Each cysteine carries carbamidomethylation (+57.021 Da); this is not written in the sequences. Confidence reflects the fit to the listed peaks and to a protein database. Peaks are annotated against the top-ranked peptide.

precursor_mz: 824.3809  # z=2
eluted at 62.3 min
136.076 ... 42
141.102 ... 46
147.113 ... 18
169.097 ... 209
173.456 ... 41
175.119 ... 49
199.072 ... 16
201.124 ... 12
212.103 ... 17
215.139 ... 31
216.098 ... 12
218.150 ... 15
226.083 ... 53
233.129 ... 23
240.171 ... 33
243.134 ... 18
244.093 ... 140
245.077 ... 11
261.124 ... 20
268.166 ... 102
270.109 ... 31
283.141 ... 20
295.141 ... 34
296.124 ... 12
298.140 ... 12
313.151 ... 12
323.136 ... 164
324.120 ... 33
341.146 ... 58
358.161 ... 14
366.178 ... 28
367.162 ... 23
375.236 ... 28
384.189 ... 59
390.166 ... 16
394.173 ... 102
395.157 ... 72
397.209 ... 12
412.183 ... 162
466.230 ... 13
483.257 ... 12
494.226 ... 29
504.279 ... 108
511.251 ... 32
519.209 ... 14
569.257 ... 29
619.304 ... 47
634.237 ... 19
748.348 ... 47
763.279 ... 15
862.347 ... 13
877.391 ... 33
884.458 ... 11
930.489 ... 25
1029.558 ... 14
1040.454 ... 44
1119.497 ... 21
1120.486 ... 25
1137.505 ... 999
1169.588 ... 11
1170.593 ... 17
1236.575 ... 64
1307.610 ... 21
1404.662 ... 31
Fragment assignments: 175.12 y1 +R | 375.24 y3 +VT | 504.28 y4 +E | 619.30 y5 +D | 748.35 y6 +E | 877.39 y7 +E | 1040.45 y8 +Y | 1137.51 y9 +P | 569.26 y9(2+) | 1236.58 y10 +V | 1307.61 y11 +A | 1404.66 y12 +P | 244.09 b2 +EN | 341.15 b3 +P | 412.18 b4 +A | 511.25 b5 +V | 1119.50 y9-H2O | 1120.49 y9-NH3 | 226.08 b2-H2O | 323.14 b3-H2O | 324.12 b3-NH3 | 394.17 b4-H2O | 395.16 b4-NH3 | 494.23 b5-NH3 | 216.10 a2 | 313.15 a3 | 384.19 a4 | 483.26 a5 | 141.10 internal PA-CO | 169.10 internal PA | 201.12 internal VT | 212.10 internal NP | 233.13 internal PY-CO | 245.08 internal ED | 261.12 internal PY | 268.17 internal PAV | 283.14 internal NPA | 390.17 internal PYE | 519.21 internal PYEE | 634.24 internal PYEED | 763.28 internal PYEEDE | 136.08 immonium Y
ID: ENPAVPYEEDEVTR
Probability: 0.99
Runners-up: -
Modifications: none
Error: +2.9 ppm
Matched intensity: 87%
Bond coverage: 11 of 13
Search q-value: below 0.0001
Protein's organism: Fusobacterium nucleatum
Order not shown by the fragments: E1-N2, V12-T13

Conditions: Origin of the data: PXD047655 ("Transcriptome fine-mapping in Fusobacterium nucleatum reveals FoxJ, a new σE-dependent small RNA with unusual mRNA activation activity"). Organism of origin: Fusobacterium nucleatum subsp. nucleatum ATCC 23726. The peptides come from proteins digested with trypsin. The instrument in this experiment was Orbitrap Fusion; ions were fragmented by HCD.